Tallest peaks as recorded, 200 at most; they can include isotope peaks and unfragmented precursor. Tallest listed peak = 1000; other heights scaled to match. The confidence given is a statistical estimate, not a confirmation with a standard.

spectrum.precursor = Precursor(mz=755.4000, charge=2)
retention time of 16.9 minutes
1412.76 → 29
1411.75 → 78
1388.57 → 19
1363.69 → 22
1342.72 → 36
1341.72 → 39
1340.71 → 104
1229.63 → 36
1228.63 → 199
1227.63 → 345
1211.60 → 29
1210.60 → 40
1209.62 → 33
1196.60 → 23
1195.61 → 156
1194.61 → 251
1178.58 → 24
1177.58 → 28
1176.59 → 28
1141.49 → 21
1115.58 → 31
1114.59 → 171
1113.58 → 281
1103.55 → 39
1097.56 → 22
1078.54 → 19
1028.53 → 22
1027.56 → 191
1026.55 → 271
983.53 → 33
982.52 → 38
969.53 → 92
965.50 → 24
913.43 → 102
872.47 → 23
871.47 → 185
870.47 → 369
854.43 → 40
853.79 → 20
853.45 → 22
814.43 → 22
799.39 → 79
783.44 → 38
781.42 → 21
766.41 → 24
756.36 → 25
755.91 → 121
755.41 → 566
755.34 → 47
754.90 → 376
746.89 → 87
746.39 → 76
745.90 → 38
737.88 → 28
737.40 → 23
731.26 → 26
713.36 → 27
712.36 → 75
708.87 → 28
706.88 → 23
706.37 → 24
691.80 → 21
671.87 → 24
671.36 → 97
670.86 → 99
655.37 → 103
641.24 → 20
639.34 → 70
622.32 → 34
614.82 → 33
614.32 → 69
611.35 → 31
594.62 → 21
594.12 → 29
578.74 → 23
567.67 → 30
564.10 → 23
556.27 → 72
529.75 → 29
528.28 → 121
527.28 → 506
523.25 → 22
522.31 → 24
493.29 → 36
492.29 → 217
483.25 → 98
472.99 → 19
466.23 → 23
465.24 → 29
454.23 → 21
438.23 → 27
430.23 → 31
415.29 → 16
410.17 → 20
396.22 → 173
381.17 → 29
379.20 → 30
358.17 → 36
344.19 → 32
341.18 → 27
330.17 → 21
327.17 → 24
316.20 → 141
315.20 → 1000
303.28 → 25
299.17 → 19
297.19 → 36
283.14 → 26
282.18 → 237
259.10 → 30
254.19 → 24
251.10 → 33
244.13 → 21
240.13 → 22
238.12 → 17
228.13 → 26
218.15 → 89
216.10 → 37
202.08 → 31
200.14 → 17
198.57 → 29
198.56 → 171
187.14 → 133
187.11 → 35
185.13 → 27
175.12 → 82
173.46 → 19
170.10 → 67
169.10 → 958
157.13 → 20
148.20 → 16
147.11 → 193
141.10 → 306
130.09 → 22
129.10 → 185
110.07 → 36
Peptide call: PALNSGVSQKPDPAK as its M+1 isotope [90%]
Mods: none | Calculated monoisotopic mass: 1507.7995 Da | Explained intensity: 82% | Protein's organism: Homo sapiens | Neutral mass: 1508.785 Da (M+1 peak)
Matched peaks: 315.20 y3, 169.10 b2, 755.41 prec^2+ 13C, 527.28 y5, 754.90 prec^2+, 870.47 y8, 1227.63 y12, 141.10 a2, 1113.58 y11, 1026.55 y10, 1194.61 b12, 282.18 b3, 1228.63 y12 13C, 147.11 y1, 1027.56 y10 13C, 871.47 y8 13C, 129.10 y1-18, 396.22 b4, 1114.59 y11 13C, 1195.61 b12 13C, 316.20 y3 13C, 755.91 prec^2+ 13C2, 528.28 y5 13C, 1340.71 y13, 655.37 y6, 670.86 y13^2+, 483.25 b5, 671.36 y13^2+ 13C, 969.53 y9, 218.15 y2, 746.89 prec-17^2+ 13C, 1411.75 y14, 746.39 prec-17^2+, 639.34 b7, 614.32 y12^2+, 170.10 b2 13C, 1210.60 y12-17, 854.43 b9, 1341.72 y13 13C, 982.52 b10, 783.44 y7, 745.90 prec-18^2+, 216.10 internal-SQ, 1342.72 y13 13C2, 297.19 y3-18, 358.17 internal-NSGV, 1229.63 y12 13C2, 187.11 internal-VS, 622.32 b7-17, 614.82 y12^2+ 13C, 983.53 b10 13C, 1209.62 y12-18, 344.19 internal-SQK, 611.35 a7, 202.08 internal-NS, 430.23 y4, 379.20 b4-17, 259.10 internal-NSG, 381.17 internal-PDPA, 1412.76 y14 13C, 465.24 b5-18, 1211.60 y12-17 13C, 1176.59 b12-18, 185.13 internal-AL, 438.23 internal-KPDP, 341.18 internal-KPD, 228.13 internal-LN, 254.19 a3, 671.87 y13^2+ 13C2, 965.50 b10-17, 766.41 y7-17, 706.37 y14^2+, 872.47 y8 13C2, 466.23 b5-17, 1196.60 b12 13C2, 523.25 b6-17, 130.09 y1-17, 244.13 internal-SGV, 157.13 internal-AL-28, 299.17 internal-ALN, 200.14 y2-18

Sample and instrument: Taxon: Homo sapiens. Conditions of this sample: strain: HEK293; material: cells; extract: total proteome; method: SILAC labelling; fraction: 14. Fragmentation mode: HCD.